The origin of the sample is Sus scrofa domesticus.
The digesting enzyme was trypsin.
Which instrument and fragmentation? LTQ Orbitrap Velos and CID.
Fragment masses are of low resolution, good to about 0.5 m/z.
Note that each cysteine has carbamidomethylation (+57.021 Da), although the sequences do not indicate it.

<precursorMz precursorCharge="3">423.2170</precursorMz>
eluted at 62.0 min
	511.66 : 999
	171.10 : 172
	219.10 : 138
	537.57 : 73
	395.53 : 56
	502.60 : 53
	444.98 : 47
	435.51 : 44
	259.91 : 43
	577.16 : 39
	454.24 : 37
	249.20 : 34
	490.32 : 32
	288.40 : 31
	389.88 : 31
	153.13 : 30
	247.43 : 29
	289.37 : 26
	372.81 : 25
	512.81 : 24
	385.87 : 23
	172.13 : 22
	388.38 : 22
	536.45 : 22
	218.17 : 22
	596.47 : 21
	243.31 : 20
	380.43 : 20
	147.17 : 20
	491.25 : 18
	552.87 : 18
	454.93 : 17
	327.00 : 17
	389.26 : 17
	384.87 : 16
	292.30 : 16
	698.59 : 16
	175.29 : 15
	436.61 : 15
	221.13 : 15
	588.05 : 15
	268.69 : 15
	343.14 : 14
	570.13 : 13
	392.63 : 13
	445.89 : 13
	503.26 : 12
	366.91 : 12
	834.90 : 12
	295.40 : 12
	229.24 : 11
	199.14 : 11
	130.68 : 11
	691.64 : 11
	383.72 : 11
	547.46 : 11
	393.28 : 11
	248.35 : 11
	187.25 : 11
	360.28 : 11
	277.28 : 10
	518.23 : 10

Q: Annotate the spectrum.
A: 247.43 b2; 288.40 y2; 435.51 y3; 436.61 y3 13C; 444.98 y7-H2O(2+); 454.24 y7(2+); 511.66 y8(2+); 536.45 y4; 577.16 y9(2+)

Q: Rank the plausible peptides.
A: DMDELKTFLR
Estimated probability: 0.99

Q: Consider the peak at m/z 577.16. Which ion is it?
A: m/z 577.16, ion y9(2+), the last 9 residues (MDELKTFLR), charge 2+.

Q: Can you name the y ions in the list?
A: y2, y3, y4, y7, y8 and y9.